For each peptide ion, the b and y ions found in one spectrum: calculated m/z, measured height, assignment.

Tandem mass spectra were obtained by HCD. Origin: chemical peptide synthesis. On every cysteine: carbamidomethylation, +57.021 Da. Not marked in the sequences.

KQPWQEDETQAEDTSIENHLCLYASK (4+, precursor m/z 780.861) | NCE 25
147.113(12) [y_1]
234.145(10) [y_2]
257.161(18) [b_2]
305.182(8) [y_3]
412.201(9) [y_10+++]
468.245(8) [y_4]
521.235(13) [b_8++]
540.293(15) [b_4]
553.277(5) [y_9++]
571.759(14) [b_9++]
617.798(14) [y_10++]
635.789(14) [b_10++]
660.311(6) [y_17+++]
668.352(18) [b_5]
671.307(20) [b_11++]
674.340(15) [y_11++]
717.856(30) [y_12++]
741.360(12) [y_6]
768.380(47) [y_13++]
797.394(10) [b_6]
825.893(65) [y_14++]
854.444(11) [y_7]
890.415(84) [y_15++]
912.421(17) [b_7]
925.933(100) [y_16++]
955.427(16) [y_24+++]
989.962(29) [y_17++]
1040.486(16) [y_18++]
1041.464(38) [b_8]
1105.546(14) [y_9]
1142.511(21) [b_9]
1234.589(9) [y_10]
1270.570(10) [b_10]

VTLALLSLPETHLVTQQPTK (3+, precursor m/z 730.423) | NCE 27
147.113(2) [y_1]
201.123(18) [b_2]
314.207(12) [b_3]
345.213(12) [y_3]
385.245(27) [b_4]
498.329(18) [b_5]
526.298(2) [y_9++]
576.822(3) [y_10++]
601.330(1) [y_5]
611.413(8) [b_6]
641.344(2) [y_11++]
689.870(81) [y_12++]
698.445(2) [b_7]
702.378(8) [y_6]
746.412(30) [y_13++]
789.928(100) [y_14++]
801.446(7) [y_7]
846.470(93) [y_15++]
903.012(59) [y_16++]
914.531(5) [y_8]
938.531(40) [y_17++]
995.073(23) [y_18++]
1045.596(6) [y_19++]
1051.589(4) [y_9]
1152.637(2) [y_10]
1378.733(13) [y_12]
1578.849(2) [y_14]

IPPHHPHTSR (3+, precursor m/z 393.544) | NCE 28
175.119(8) [y_1]
211.144(11) [b_2]
299.159(38) [y_5++]
367.688(21) [y_6++]
436.218(23) [y_7++]
484.744(100) [y_8++]
533.271(60) [y_9++]
597.310(84) [y_5]
734.369(44) [y_6]

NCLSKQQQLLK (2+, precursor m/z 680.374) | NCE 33
147.113(43) [y_1]
260.197(42) [y_2]
275.081(83) [b_2]
373.281(16) [y_3]
388.165(32) [b_3]
494.237(15) [b_8++]
623.353(30) [y_10++]
731.350(17) [b_6]
757.457(31) [y_6]
885.552(22) [y_7]
972.584(100) [y_8]
987.468(19) [b_8]
1085.668(45) [y_9]

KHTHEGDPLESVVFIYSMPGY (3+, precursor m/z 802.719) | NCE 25
182.081(18) [y_1]
239.103(2) [y_2]
336.155(100) [y_3]
467.196(4) [y_4]
508.251(3) [b_9++]
572.773(1) [b_10++]
616.289(3) [b_11++]
665.823(4) [b_12++]
715.357(11) [b_13++]
788.891(15) [b_14++]
805.359(2) [b_7]
845.433(20) [b_15++]
926.965(9) [b_16++]
970.481(15) [b_17++]
1036.001(28) [b_18++]
1113.038(6) [b_20++]

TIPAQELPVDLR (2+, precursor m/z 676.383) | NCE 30
175.119(5) [y_1]
215.139(8) [b_2]
288.203(25) [y_2]
403.230(2) [y_3]
485.272(5) [y_8++]
502.298(1) [y_4]
511.287(4) [b_5]
520.790(1) [y_9++]
569.317(100) [y_10++]
599.351(33) [y_5]
625.859(1) [y_11++]
640.330(1) [b_6]
712.435(10) [y_6]
841.478(10) [y_7]
969.536(9) [y_8]
1040.573(7) [y_9]
1137.626(15) [y_10]

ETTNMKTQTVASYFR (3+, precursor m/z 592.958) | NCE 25
175.119(3) [y_1]
231.098(7) [b_2]
286.645(1) [y_4++]
322.187(4) [y_2]
371.698(1) [y_6++]
485.251(11) [y_3]
486.251(3) [y_8++]
518.242(4) [b_9++]
567.777(1) [b_10++]
572.283(42) [y_4]
577.229(1) [b_5]
600.822(13) [y_10++]
643.320(100) [y_5]
666.342(7) [y_11++]
723.364(15) [y_12++]
742.388(22) [y_6]
773.888(35) [y_13++]
806.371(1) [b_7]
824.412(4) [y_14++]
843.436(15) [y_7]
934.430(1) [b_8]
971.495(1) [y_8]
1035.478(5) [b_9]
1072.542(4) [y_9]

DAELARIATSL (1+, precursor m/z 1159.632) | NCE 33
187.071(5) [b_2]
219.134(1) [y_2]
316.114(23) [b_3]
320.182(2) [y_3]
429.198(21) [b_4]
500.235(18) [b_5]
504.303(2) [y_5]
656.336(25) [b_6]
660.404(5) [y_6]
731.441(8) [y_7]
769.420(4) [b_7]
840.457(4) [b_8]
844.525(33) [y_8]
941.505(4) [b_9]
973.568(2) [y_9]
1028.537(9) [b_10]
1044.605(100) [y_10]

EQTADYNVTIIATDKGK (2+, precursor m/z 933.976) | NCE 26
147.113(11) [y_1]
258.108(33) [b_2]
332.229(28) [y_3]
359.156(12) [b_3]
447.256(27) [y_4]
545.220(14) [b_5]
548.304(27) [y_5]
619.341(74) [y_6]
708.284(11) [b_6]
732.425(79) [y_7]
805.425(37) [y_15++]
845.509(29) [y_8]
869.455(47) [y_16++]
921.395(14) [b_8]
946.557(100) [y_9]
1045.625(39) [y_10]
1159.668(73) [y_11]
1248.611(12) [b_11]
1322.731(58) [y_12]
1437.758(79) [y_13]
1508.796(39) [y_14]
1609.843(68) [y_15]